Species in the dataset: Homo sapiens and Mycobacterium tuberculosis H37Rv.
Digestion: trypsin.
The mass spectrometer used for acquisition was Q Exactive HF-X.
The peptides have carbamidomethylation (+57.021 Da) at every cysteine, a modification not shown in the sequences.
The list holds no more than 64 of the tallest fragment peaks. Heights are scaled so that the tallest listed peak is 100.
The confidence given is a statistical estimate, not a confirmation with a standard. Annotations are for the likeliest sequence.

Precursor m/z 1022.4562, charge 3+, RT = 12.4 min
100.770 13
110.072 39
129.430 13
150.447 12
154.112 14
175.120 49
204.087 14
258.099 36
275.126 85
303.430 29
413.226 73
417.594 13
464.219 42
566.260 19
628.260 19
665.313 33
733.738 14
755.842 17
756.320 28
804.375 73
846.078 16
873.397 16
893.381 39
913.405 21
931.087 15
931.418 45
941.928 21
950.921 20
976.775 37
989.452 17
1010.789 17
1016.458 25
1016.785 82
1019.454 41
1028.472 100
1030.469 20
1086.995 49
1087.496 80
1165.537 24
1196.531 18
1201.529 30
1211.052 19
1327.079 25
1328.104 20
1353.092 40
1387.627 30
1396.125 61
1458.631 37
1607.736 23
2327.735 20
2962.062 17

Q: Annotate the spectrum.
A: y1 175.12, y3 413.23, y5 665.31, y7 931.42, y8 1028.47, y9 1165.54, y12²⁺ 755.84, y13 1607.74, y13²⁺ 804.38, y18²⁺ 1087.00, y23²⁺ 1396.13, y23³⁺ 931.09, y24³⁺ 976.78, b2 275.13, b5 628.26, b6 756.32, b7 893.38, b12 1458.63, b16²⁺ 950.92, b17²⁺ 1019.45, b22²⁺ 1327.08, y7-H2O 913.41, y20-NH3²⁺ 1211.05, y23-NH3²⁺ 1387.63, b15-H2O²⁺ 873.40, b16-H2O²⁺ 941.93, parent-H2O³⁺ 1016.46, parent-NH3³⁺ 1016.79, int(PHGHH) 566.26, Imm-H 110.07, y18²⁺ iso1 1087.50

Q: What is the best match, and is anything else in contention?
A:
* HHSHEQHPHGHHPHAHHPHEHDTHR: 98%